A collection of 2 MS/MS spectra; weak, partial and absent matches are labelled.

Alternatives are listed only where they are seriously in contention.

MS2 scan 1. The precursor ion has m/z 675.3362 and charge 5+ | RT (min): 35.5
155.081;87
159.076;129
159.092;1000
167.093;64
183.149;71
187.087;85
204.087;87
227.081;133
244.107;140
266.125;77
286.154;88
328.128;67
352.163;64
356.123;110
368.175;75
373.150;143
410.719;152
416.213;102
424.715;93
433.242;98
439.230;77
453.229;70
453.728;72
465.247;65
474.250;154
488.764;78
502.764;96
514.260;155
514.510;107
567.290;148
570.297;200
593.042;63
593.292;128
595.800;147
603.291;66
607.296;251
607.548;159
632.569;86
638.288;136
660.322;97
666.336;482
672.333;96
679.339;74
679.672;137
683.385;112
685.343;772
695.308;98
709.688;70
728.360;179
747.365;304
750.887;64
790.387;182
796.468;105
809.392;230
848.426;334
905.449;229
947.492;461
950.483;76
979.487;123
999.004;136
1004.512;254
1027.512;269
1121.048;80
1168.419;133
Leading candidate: VDHQTGPIVWGEPGTNGQH(cam)AFYQLIHQGTK
Match confidence: 30%
Lower-ranked matches: none found
Ions assigned:
155.081;87 "internal GP"
159.076;129 "internal TG"
159.092;1000 "imm(W)"
167.093;64 "none"
183.149;71 "none"
187.087;85 "none"
204.087;87 "none"
227.081;133 "none"
244.107;140 "internal WG"
266.125;77 "internal HQ"
286.154;88 "internal VW"
328.128;67 "none"
352.163;64 "b3"
356.123;110 "none"
368.175;75 "b7++"
373.150;143 "internal WGE"
410.719;152 "none"
416.213;102 "y4-NH3"
424.715;93 "b8++"
433.242;98 "y4"
439.230;77 "none"
453.229;70 "none"
453.728;72 "none"
465.247;65 "b9-H2O++"
474.250;154 "b9++"
488.764;78 "none"
502.764;96 "none"
514.260;155 "none"
514.510;107 "none"
567.290;148 "b10++"
570.297;200 "y5"
593.042;63 "none"
593.292;128 "none"
595.800;147 "b11++"
603.291;66 "none"
607.296;251 "none"
607.548;159 "none"
632.569;86 "none"
638.288;136 "b6"
660.322;97 "b12++"
666.336;482 "none"
672.333;96 "none"
679.339;74 "none"
679.672;137 "none"
683.385;112 "y6"
685.343;772 "y18+++"
695.308;98 "none"
709.688;70 "none"
728.360;179 "y19+++"
747.365;304 "y20+++"
750.887;64 "none"
790.387;182 "none"
796.468;105 "y7"
809.392;230 "y21+++"
848.426;334 "b8"
905.449;229 "none"
947.492;461 "b9"
950.483;76 "y16++"
979.487;123 "none"
999.004;136 "none"
1004.512;254 "none"
1027.512;269 "y18++"
1121.048;80 "none"
1168.419;133 "none"

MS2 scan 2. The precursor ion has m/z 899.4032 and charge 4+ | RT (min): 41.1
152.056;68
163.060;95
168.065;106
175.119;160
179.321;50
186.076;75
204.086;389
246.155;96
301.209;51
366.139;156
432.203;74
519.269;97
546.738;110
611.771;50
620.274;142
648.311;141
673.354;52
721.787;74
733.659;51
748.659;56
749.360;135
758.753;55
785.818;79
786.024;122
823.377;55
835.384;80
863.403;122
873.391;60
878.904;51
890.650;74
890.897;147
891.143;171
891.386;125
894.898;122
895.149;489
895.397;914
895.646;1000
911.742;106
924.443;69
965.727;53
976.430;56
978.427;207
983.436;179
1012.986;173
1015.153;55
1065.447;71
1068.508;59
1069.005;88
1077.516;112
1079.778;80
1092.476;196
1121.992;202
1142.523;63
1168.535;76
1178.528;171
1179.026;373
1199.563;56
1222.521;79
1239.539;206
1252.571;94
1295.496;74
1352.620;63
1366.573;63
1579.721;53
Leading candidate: N(deam)GSDC(cam)PDKFC(cam)LFQSETKNLLFNDNTEC(cam)LAR
Match confidence: 80%
Lower-ranked matches: none found
Ions assigned:
152.056;68 "none"
163.060;95 "none"
168.065;106 "none"
175.119;160 "y1"
179.321;50 "none"
186.076;75 "none"
204.086;389 "none"
246.155;96 "y2"
301.209;51 "none"
366.139;156 "none"
432.203;74 "y7++"
519.269;97 "y4"
546.738;110 "y9++"
611.771;50 "none"
620.274;142 "y10++"
648.311;141 "y5"
673.354;52 "none"
721.787;74 "b12++"
733.659;51 "none"
748.659;56 "none"
749.360;135 "y6"
758.753;55 "none"
785.818;79 "b13++"
786.024;122 "b20+++"
823.377;55 "none"
835.384;80 "none"
863.403;122 "y7"
873.391;60 "none"
878.904;51 "none"
890.650;74 "none"
890.897;147 "none"
891.143;171 "none"
891.386;125 "none"
894.898;122 "parent-H2O++++"
895.149;489 "parent-NH3++++"
895.397;914 "parent-NH3++++ isotope"
895.646;1000 "parent-NH3++++ 2nd isotope"
911.742;106 "none"
924.443;69 "none"
965.727;53 "none"
976.430;56 "none"
978.427;207 "y8"
983.436;179 "none"
1012.986;173 "y17++"
1015.153;55 "none"
1065.447;71 "b18++"
1068.508;59 "y18-NH3++"
1069.005;88 "y18-NH3++ isotope"
1077.516;112 "none"
1079.778;80 "none"
1092.476;196 "y9"
1121.992;202 "b19++"
1142.523;63 "none"
1168.535;76 "none"
1178.528;171 "b20++"
1179.026;373 "b20++ isotope"
1199.563;56 "none"
1222.521;79 "y10-NH3"
1239.539;206 "y10"
1252.571;94 "none"
1295.496;74 "b11"
1352.620;63 "y11"
1366.573;63 "none"
1579.721;53 "none"

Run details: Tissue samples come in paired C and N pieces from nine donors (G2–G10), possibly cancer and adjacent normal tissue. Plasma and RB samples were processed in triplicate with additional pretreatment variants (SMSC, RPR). The sample was digested using trypsin. The method of fragmentation was HCD.